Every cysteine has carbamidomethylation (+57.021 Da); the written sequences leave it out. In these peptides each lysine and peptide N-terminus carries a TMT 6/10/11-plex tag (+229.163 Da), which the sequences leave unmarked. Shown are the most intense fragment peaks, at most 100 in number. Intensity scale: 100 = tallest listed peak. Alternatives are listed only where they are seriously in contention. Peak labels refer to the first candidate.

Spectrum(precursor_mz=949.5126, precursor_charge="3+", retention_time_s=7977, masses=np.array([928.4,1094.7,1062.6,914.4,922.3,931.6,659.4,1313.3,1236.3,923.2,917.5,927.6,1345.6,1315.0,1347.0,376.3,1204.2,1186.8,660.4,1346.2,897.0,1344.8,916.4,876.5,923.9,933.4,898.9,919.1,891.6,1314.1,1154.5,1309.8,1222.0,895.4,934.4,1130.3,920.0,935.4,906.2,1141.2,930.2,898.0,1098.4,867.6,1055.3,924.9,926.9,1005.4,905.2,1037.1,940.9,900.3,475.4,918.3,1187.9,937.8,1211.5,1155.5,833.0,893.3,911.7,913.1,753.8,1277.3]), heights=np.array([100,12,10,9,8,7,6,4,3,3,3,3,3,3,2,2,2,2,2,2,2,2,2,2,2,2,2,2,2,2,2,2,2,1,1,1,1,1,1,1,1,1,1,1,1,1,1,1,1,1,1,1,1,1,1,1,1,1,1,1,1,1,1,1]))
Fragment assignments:
  376.3 y1
  659.4 y4
  660.4 y4 M+1
  897.0 y11++
  1094.7 b14++
  1186.8 b16++
  1236.3 b17++
Best match: STM(+15.99)MTQEQIQKEYDALVK (weak, 50%); else STMM(+15.99)TQEQIQKEYDALVK (weak, 40%)
The peaks do not settle the modification site.
Source protein: Unconventional myosin-VI (MYO6, Q9UM54)
Taxon: Homo sapiens

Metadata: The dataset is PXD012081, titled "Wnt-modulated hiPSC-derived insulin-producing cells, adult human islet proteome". Species of origin: Homo sapiens. The sample: run type: fraction series; material: hiPSC-derived pancreatic endocrine cells and adult pancreatic islets (mixed in TMT pool); extract: basic pH reversed-phase peptide fraction. Enzyme used for proteolysis: trypsin. Spectra were recorded on Orbitrap Fusion using CID fragmentation. Fragment tolerance: 0.5 m/z.